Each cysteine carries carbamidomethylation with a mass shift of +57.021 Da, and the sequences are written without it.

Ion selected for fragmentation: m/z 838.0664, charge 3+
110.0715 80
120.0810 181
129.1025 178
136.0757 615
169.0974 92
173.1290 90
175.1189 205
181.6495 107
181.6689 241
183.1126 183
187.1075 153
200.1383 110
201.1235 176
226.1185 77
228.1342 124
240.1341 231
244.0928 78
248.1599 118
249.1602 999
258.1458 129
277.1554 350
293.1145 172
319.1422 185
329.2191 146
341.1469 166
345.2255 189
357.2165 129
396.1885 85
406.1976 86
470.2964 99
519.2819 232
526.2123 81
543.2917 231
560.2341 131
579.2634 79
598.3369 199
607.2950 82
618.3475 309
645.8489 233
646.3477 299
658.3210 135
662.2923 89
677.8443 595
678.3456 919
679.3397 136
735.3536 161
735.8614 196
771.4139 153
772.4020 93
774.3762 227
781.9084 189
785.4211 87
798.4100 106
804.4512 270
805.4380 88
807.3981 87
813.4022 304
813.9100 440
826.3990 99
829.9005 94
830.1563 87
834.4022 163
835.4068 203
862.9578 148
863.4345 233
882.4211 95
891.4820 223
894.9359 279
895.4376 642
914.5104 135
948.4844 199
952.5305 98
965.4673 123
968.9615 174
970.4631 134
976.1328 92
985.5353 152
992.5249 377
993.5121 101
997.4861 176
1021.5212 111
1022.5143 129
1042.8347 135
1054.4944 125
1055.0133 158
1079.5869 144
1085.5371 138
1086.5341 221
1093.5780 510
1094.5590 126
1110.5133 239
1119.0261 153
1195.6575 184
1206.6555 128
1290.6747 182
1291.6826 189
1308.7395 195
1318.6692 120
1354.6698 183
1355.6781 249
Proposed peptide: LYENGFYGVDPATHLIDM[Oxidation]DAVR 0.99
PTMs: oxidation on M18
Formula: C112H166N28O36S
Precursor error: +1.3 ppm
Share of listed intensity explained: 42%
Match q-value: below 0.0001
Protein's organism: Mycobacterium tuberculosis
Residues the ladder does not order: L1-Y2, N4-F6, G8-V9, P11-T13, I16-D19, A20-V21
What each peak is: imm(H) at 110.0715, imm(F) at 120.0810, imm(Y) at 136.0757, y1 at 175.1189, a2 at 249.1602, b2 at 277.1554, NGF internal at 319.1422, y3 at 345.2255, b3 at 406.1976, y5-CH4SO at 543.2917, b5-NH3 at 560.2341, y12-CH4SO^2 at 645.8489, y12-CH4SO^2 isotope at 646.3477, y6-CH4SO at 658.3210, y12^2 at 677.8443, y12^2 isotope at 678.3456, y13^2 at 735.3536, y13^2 isotope at 735.8614, y15^2 at 813.4022, y15^2 isotope at 813.9100, y7 at 835.4068, y16^2 at 894.9359, y8 at 948.4844, y9 at 1085.5371, y12-CH4SO at 1290.6747, y12-CH4SO isotope at 1291.6826, y12 at 1354.6698, y12 isotope at 1355.6781
Probably mixed in: VSAVLQDSKPVAILTTSSVVGDVTK/3 at m/z 838.81, with b2 at 187.1075, y2 at 248.1599, b3 at 258.1458, b4 at 357.2165, b5 at 470.2964, y5 at 519.2819, y6 at 618.3475, y8 at 804.4512, y9 at 891.4820, y10 at 992.5249, y11 at 1093.5780, y12 at 1206.6555

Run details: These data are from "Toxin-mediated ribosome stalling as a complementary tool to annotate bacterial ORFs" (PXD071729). The sample was sourced from Mycobacterium tuberculosis H37Rv. The digestion used trypsin. Instrument: Orbitrap Eclipse.